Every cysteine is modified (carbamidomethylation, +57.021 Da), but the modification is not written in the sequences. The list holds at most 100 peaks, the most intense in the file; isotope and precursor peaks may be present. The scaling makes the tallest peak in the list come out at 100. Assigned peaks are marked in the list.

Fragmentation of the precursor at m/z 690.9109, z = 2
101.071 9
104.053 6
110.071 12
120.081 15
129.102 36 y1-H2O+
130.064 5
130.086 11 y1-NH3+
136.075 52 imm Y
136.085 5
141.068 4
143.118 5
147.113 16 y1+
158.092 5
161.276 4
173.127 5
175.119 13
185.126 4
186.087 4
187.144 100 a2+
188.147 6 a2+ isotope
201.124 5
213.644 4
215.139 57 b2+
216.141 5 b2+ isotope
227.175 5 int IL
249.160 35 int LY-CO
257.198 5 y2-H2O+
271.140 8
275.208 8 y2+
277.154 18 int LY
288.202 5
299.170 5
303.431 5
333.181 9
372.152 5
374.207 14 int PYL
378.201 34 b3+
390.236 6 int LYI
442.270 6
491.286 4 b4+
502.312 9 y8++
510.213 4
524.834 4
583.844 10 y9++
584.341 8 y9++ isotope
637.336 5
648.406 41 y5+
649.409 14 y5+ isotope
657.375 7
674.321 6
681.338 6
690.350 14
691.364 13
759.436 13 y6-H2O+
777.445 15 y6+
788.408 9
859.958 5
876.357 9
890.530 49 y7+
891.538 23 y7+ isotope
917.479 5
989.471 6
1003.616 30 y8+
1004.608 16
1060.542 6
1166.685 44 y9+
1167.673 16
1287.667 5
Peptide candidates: {"TLYILEPYLKK": "99%"}
Mods: none
Matched intensity: 70%
Source protein: Bacteriocin-associated integral membrane protein (BATR1942_20270, A0ABM5M486)
Protein positions: 586-596
Species: Bacillus atrophaeus
Measured neutral mass: 1379.807 Da

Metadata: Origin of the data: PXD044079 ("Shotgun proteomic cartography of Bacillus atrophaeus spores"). The sample was prepared from Bacillus atrophaeus ATCC 9372. Recorded for this sample: strain: ATCC 9372; material: spores; extract: SDS-PAGE single band, trypsin digest. Cleaved with trypsin. The data come from Q Exactive HF.